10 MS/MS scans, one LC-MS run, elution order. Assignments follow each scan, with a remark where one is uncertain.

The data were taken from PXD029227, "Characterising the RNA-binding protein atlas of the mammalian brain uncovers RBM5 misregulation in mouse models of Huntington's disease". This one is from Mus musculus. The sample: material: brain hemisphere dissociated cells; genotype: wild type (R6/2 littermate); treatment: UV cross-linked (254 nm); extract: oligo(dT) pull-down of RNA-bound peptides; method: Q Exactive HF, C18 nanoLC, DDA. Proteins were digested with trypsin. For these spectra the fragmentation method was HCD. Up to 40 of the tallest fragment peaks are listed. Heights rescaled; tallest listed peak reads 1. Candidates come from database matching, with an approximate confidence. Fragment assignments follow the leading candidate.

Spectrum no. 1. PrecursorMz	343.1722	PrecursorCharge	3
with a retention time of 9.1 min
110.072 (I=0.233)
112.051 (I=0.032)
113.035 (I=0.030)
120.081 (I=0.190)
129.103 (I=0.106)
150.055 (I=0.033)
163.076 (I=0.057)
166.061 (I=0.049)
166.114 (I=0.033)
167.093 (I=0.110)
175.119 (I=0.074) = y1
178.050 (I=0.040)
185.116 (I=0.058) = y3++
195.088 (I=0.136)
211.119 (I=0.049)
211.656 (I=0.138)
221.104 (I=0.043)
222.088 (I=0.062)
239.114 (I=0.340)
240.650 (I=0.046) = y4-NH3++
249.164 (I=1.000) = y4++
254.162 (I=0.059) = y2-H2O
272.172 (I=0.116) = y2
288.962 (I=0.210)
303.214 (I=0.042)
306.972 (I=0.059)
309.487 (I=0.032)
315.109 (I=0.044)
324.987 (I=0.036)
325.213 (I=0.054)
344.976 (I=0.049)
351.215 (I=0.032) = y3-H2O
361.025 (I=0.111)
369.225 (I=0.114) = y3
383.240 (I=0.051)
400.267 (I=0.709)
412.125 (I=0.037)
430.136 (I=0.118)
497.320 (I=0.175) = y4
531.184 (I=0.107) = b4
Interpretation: DWNDKPPR (highly likely, 95%)
Calculated mass: 1026.4883 Da
Intensity explained: 35%
Bonds covered: 4 of 7
Measured neutral mass: 1026.495 Da
Order not fixed by the main ion series: D1-D4

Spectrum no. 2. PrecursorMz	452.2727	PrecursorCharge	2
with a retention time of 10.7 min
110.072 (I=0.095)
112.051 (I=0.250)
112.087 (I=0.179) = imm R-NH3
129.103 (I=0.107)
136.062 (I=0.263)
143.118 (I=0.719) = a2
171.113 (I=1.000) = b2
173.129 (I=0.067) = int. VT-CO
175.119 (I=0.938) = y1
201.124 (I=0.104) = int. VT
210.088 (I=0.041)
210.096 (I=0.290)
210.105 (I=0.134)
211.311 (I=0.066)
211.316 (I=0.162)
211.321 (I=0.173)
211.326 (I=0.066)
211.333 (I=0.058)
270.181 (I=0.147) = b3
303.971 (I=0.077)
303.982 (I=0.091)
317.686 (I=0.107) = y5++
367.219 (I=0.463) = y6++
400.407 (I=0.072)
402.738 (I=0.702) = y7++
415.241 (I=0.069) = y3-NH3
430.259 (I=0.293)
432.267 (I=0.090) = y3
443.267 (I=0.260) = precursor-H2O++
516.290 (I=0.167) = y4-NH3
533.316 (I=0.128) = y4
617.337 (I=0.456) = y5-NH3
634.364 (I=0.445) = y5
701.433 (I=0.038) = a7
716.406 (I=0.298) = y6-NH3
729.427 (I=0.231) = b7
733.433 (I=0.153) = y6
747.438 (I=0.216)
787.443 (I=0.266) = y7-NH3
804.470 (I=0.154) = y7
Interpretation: VAVTTTRR (almost certain, 99%)
Calculated mass: 902.5298 Da
Intensity explained: 75%
Bonds covered: 6 of 7
Measured neutral mass: 902.531 Da
Order not fixed by the main ion series: T6-R7

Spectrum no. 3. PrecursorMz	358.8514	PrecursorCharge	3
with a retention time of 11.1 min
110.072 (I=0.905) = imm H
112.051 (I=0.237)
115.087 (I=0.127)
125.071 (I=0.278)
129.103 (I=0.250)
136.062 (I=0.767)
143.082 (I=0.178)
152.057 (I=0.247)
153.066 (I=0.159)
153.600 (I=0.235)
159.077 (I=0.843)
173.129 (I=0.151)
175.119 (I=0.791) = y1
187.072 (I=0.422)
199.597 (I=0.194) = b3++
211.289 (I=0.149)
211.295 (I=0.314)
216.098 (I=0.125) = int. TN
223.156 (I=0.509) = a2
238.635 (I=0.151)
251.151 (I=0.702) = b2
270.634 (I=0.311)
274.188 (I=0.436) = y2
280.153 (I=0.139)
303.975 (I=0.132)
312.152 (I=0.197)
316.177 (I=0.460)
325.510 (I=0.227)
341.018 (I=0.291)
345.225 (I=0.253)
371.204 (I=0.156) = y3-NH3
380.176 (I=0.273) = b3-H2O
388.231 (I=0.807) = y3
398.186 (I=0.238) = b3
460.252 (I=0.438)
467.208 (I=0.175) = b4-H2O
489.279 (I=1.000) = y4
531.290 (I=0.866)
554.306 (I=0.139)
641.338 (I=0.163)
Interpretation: HIM(ox)STTNVR (almost certain, 99%)
Calculated mass: 1073.5288 Da
Intensity explained: 44%
Bonds covered: 6 of 8
Measured neutral mass: 1073.532 Da
Order not fixed by the main ion series: H1-I2, S4-T5

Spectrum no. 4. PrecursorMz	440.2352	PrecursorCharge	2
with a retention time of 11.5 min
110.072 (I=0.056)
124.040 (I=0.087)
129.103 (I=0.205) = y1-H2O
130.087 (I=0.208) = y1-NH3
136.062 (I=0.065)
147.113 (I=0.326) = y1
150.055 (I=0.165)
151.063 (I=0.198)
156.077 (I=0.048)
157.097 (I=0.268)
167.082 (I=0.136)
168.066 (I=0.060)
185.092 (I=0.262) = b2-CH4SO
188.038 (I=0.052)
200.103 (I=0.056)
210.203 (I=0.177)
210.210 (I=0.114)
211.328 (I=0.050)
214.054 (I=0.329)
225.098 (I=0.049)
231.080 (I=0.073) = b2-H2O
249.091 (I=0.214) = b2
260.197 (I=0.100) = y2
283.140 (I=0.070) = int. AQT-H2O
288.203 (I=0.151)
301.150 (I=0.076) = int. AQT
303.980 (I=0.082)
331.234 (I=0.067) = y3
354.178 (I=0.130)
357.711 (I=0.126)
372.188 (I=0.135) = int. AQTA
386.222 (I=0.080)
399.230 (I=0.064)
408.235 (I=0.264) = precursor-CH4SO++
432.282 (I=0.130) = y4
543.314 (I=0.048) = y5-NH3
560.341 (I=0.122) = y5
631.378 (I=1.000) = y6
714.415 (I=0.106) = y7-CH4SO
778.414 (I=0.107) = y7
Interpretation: TM(ox)AQTAIK (almost certain, 99%)
Calculated mass: 878.4532 Da
Intensity explained: 58%
Bonds covered: 7 of 7
Measured neutral mass: 878.456 Da
Order not fixed by the main ion series: none

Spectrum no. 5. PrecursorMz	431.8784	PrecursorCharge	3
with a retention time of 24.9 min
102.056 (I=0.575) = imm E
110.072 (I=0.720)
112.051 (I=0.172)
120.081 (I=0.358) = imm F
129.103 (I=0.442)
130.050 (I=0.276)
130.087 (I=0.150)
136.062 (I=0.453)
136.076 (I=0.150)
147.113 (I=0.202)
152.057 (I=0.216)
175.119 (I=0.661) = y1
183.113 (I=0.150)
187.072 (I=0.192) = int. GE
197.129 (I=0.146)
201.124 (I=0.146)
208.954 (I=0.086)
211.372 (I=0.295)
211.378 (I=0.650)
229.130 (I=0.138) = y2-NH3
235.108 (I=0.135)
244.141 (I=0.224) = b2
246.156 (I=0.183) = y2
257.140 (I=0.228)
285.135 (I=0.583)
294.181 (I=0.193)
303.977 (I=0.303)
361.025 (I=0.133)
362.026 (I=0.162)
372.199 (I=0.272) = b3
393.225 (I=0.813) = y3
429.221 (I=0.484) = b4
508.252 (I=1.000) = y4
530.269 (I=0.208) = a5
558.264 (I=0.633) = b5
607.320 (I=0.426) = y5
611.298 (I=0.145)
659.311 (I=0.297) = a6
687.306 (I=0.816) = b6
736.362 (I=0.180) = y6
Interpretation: RSQGEEVDFAR (almost certain, 99%)
Calculated mass: 1292.6109 Da
Intensity explained: 55%
Bonds covered: 9 of 10
Measured neutral mass: 1292.613 Da
Order not fixed by the main ion series: R1-S2

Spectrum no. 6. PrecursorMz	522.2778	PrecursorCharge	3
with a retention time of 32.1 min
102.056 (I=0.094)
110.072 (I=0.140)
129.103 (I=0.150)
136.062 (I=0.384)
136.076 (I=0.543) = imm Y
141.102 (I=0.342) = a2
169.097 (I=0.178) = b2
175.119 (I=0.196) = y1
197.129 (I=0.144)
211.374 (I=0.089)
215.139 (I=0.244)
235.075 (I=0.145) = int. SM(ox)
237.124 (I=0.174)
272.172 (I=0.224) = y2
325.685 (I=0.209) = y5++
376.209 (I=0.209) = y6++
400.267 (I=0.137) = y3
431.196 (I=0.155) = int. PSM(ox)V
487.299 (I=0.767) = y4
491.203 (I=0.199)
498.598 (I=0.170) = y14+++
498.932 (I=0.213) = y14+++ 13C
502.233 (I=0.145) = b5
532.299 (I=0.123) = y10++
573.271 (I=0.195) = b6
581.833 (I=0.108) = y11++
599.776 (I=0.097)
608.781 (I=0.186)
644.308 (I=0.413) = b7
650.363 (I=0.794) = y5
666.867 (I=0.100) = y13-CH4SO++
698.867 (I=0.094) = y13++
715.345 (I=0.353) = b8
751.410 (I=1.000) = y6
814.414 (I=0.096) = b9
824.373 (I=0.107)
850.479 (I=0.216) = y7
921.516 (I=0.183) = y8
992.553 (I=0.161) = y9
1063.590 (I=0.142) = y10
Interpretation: APSM(ox)VAAAVTYSKPR (almost certain, 98%)
Calculated mass: 1563.8079 Da
Intensity explained: 79%
Bonds covered: 13 of 14
Measured neutral mass: 1563.812 Da
Order not fixed by the main ion series: S3-M4

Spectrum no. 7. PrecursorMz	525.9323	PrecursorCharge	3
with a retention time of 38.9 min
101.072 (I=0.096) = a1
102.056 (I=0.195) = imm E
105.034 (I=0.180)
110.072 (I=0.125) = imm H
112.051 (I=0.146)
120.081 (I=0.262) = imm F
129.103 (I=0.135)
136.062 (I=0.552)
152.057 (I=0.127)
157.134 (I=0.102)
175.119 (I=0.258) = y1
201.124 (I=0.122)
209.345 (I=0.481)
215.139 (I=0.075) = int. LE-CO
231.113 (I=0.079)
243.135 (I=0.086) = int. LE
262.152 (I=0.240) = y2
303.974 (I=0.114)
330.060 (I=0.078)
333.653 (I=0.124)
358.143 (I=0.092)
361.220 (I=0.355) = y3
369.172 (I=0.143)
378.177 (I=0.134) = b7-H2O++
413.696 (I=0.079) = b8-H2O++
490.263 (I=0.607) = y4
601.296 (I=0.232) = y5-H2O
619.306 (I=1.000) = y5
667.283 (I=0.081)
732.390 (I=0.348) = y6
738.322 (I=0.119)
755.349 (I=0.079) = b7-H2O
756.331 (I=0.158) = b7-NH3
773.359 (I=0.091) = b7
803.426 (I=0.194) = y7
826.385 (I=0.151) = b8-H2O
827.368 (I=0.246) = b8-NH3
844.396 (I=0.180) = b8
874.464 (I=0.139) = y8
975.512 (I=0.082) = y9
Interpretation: QFSHTTAALEEVSR (almost certain, 99%)
Calculated mass: 1574.7689 Da
Intensity explained: 67%
Bonds covered: 9 of 13
Measured neutral mass: 1574.775 Da
Order not fixed by the main ion series: Q1-T5

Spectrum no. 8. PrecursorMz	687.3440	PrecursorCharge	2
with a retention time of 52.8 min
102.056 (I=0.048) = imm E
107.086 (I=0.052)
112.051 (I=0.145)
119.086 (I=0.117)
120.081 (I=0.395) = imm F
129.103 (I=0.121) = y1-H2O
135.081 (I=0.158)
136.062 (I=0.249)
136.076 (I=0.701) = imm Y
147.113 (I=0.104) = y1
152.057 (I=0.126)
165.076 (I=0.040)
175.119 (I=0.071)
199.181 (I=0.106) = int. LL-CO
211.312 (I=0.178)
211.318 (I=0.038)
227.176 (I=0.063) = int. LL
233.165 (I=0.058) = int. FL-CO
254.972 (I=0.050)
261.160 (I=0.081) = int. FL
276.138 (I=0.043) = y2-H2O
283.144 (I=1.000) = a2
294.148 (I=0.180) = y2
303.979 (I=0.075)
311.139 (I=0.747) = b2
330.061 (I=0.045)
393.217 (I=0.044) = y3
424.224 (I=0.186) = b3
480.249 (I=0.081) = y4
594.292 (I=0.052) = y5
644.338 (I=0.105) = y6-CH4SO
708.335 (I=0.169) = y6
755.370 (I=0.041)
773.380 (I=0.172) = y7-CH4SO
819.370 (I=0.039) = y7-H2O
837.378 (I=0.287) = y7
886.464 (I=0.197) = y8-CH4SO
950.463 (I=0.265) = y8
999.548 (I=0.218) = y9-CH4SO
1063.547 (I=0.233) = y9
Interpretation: YFLLENNSVM(ox)K (almost certain, 99%)
Calculated mass: 1372.6697 Da
Intensity explained: 80%
Bonds covered: 9 of 10
Measured neutral mass: 1372.673 Da
Order not fixed by the main ion series: Y1-F2

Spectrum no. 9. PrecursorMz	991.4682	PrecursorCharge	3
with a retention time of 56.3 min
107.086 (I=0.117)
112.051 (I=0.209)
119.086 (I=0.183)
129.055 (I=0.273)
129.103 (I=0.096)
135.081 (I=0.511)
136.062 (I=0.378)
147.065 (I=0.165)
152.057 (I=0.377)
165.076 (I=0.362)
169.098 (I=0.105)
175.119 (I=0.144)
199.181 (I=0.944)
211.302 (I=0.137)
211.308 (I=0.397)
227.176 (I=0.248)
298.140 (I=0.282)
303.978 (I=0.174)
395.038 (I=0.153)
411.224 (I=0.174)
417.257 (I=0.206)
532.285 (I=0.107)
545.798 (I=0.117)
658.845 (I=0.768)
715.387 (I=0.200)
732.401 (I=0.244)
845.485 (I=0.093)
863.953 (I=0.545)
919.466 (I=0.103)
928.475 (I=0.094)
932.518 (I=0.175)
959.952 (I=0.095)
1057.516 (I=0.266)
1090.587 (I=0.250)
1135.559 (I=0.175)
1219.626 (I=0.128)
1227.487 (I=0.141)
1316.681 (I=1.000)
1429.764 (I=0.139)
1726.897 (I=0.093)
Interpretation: unknown
Measured neutral mass: 2971.383 Da

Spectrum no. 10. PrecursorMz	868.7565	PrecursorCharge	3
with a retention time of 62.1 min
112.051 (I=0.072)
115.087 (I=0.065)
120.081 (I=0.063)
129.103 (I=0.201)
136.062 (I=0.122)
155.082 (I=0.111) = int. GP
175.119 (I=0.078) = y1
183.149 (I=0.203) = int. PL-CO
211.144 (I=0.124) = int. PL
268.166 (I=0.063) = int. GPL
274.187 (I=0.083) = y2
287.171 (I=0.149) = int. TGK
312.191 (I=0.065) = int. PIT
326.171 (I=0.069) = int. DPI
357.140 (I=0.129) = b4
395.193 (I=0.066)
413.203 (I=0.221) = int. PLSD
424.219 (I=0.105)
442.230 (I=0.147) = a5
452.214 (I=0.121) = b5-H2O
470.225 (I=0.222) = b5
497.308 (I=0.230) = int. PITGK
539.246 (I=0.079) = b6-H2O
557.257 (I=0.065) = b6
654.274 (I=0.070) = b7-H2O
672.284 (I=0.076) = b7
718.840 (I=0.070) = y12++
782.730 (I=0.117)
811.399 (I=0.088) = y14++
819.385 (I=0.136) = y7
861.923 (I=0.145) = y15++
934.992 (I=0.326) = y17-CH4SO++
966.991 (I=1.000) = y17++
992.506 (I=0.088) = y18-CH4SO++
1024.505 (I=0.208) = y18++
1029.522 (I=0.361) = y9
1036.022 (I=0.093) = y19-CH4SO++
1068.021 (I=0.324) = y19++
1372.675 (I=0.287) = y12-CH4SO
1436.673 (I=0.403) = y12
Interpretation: DSGPLSDPITGKPYM(ox)PLSEAEEVR (highly likely, 90%)
Calculated mass: 2603.2425 Da
Intensity explained: 88%
Bonds covered: 11 of 23
Measured neutral mass: 2603.248 Da
Order not fixed by the main ion series: D1-P4, P8-I9, G11-K12, P13-M15, P16-L17, S18-E22